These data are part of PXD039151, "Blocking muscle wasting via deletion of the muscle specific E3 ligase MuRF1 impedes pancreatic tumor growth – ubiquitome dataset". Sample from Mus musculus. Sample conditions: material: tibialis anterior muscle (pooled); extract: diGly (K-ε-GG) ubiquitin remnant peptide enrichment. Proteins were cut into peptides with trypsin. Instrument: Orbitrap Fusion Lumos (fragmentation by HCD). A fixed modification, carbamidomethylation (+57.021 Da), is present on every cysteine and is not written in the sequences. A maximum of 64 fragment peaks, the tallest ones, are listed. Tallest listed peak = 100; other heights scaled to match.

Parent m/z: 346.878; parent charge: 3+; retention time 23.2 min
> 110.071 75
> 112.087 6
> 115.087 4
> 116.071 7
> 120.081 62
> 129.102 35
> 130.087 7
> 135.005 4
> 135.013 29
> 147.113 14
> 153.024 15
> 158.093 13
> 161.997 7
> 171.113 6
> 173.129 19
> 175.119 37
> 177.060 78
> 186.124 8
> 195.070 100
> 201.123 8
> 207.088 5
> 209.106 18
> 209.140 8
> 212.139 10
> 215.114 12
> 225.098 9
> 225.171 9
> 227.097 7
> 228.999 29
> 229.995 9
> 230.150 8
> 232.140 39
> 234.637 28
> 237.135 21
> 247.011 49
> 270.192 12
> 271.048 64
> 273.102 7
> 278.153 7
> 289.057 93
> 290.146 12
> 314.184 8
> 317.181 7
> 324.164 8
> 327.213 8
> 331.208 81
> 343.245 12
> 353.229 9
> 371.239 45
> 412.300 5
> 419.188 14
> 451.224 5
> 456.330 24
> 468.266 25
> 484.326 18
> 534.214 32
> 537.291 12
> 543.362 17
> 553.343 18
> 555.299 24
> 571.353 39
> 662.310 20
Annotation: y1 +R at 175.119; y2 +G at 232.140; y3 +V at 331.208; y4 +H at 468.266; y4(2+) at 234.637; y5 +S at 555.299; y5(2+) at 278.153; b2 +RI at 270.192; b3 +T at 371.239; b3(2+) at 186.124; b4 +I at 484.326; b5 +S at 571.353; y1-NH3 at 158.093; y2-NH3 at 215.114; y3-NH3 at 314.184; y5-H2O at 537.291; b3-H2O at 353.229; b5-H2O at 553.343; a3 at 343.245; a4 at 456.330; a5 at 543.362; internal SHV at 324.164; H immonium at 110.071; R-NH3 immonium at 112.087
Possible peptides: {"RITISHVGR": "very strong, 99%"}
PTMs: none; Bond coverage: 7 of 8; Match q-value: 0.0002; Organism: Mus musculus; Observed mass: 1037.612 Da